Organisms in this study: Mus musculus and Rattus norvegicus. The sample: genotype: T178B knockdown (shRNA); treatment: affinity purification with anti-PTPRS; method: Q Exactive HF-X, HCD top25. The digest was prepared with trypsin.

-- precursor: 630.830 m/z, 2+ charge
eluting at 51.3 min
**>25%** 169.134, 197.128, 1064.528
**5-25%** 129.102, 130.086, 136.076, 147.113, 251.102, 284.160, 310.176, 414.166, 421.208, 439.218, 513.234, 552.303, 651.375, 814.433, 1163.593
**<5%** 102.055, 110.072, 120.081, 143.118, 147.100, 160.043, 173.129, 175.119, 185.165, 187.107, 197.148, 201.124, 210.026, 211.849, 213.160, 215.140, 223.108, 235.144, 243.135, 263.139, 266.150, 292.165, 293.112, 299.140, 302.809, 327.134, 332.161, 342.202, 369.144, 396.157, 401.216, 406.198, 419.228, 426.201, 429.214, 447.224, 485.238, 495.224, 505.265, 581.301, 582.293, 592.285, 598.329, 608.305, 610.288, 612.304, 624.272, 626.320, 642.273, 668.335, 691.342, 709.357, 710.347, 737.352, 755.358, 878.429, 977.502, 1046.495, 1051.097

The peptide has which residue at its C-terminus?
Lysine, K.

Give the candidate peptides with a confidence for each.
- PVSYYVIEYK (very strong, 99%)

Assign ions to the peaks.
imm E: 102.055
y1-H2O: 129.102
y1-NH3: 130.086
imm Y: 136.076
y1: 147.113
a2: 169.134
internal-VI-CO: 185.165
internal-VS: 187.107
b2: 197.128
internal-VI: 213.160
internal-IE-CO: 215.140
internal-SY-CO: 223.108
internal-YV-CO: 235.144
internal-IE: 243.135
internal-SY: 251.102
internal-YV: 263.139
b3-H2O: 266.150
b3: 284.160
y2-H2O: 292.165
internal-EY: 293.112
internal-YY-CO: 299.140
y2: 310.176
internal-YY: 327.134
internal-VIE: 342.202
internal-SYY-H2O: 396.157
internal-IEY: 406.198
internal-SYY: 414.166
a4: 419.228
y3-H2O: 421.208
internal-YYV: 426.201
b4-H2O: 429.214
y3: 439.218
b4: 447.224
internal-YVIE: 505.265
internal-VSYY: 513.234
y4: 552.303
a5: 582.293
b5: 610.288
y5: 651.375
b6-H2O: 691.342
b6: 709.357
y6: 814.433
y7: 977.502
y8: 1064.528
y9: 1163.593

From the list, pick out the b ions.
b2, b3, b4, b5 and b6.

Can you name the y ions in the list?
y1, y2, y3, y4, y5, y6, y7, y8 and y9.

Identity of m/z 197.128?
The peak at m/z 197.128 is assigned to b2, which represents the first 2 residues (PV), charge 1+.